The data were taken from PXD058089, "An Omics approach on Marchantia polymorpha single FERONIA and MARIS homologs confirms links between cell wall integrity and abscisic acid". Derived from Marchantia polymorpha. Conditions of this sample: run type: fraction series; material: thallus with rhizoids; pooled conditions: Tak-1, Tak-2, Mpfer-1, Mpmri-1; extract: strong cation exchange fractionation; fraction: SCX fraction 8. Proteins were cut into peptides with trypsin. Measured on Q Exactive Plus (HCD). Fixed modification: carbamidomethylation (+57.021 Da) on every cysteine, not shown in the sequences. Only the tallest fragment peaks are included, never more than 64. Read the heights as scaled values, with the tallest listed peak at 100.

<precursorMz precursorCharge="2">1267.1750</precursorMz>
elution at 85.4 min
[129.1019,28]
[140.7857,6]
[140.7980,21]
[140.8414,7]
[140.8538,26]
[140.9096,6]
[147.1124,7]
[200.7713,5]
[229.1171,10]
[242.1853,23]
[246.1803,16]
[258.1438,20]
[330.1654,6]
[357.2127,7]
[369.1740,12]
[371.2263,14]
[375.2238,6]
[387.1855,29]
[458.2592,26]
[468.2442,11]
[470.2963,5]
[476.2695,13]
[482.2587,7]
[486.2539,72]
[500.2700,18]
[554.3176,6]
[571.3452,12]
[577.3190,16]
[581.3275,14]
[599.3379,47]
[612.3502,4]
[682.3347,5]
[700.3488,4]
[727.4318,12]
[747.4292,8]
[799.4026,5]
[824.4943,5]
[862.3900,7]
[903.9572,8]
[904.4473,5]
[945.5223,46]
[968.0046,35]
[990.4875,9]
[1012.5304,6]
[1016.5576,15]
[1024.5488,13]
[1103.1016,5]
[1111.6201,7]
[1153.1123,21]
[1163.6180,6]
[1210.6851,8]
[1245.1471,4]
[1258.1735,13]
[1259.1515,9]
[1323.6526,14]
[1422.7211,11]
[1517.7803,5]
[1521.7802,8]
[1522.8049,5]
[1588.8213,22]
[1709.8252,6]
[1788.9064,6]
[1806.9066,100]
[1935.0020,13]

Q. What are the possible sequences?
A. VETGVIKPGMVVCFAPTGLTTEVK
Posterior probability: 99%

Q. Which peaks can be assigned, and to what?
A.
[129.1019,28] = y1-H2O
[140.7857,6] = none
[140.7980,21] = none
[140.8414,7] = none
[140.8538,26] = none
[140.9096,6] = none
[147.1124,7] = y1
[200.7713,5] = none
[229.1171,10] = b2
[242.1853,23] = IK internal
[246.1803,16] = y2
[258.1438,20] = TGV internal
[330.1654,6] = b3
[357.2127,7] = y3-H2O
[369.1740,12] = b4-H2O
[371.2263,14] = TGVI internal
[375.2238,6] = y3
[387.1855,29] = b4
[458.2592,26] = y4-H2O
[468.2442,11] = b5-H2O
[470.2963,5] = none
[476.2695,13] = y4
[482.2587,7] = none
[486.2539,72] = b5
[500.2700,18] = none
[554.3176,6] = none
[571.3452,12] = a6
[577.3190,16] = y5
[581.3275,14] = b6-H2O
[599.3379,47] = b6
[612.3502,4] = none
[682.3347,5] = none
[700.3488,4] = none
[727.4318,12] = b7
[747.4292,8] = y7
[799.4026,5] = none
[824.4943,5] = b8
[862.3900,7] = none
[903.9572,8] = y17²⁺
[904.4473,5] = none
[945.5223,46] = y9
[968.0046,35] = y18²⁺
[990.4875,9] = none
[1012.5304,6] = none
[1016.5576,15] = y10
[1024.5488,13] = y19²⁺
[1103.1016,5] = none
[1111.6201,7] = b11
[1153.1123,21] = y22²⁺
[1163.6180,6] = y11
[1210.6851,8] = b12
[1245.1471,4] = none
[1258.1735,13] = p-H2O²⁺
[1259.1515,9] = none
[1323.6526,14] = y12
[1422.7211,11] = y13
[1517.7803,5] = b14
[1521.7802,8] = y14
[1522.8049,5] = none
[1588.8213,22] = b15
[1709.8252,6] = none
[1788.9064,6] = y17-H2O
[1806.9066,100] = y17
[1935.0020,13] = y18

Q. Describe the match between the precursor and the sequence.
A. The error is +0.9 ppm, given a calculated m/z of 1267.1739.

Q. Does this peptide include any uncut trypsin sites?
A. Zero missed sites.

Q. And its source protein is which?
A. Tr-type G domain-containing protein (AXG93_977s1010, A0A176WBQ9), residues 327 to 350; number of other genes with the same peptide: 2.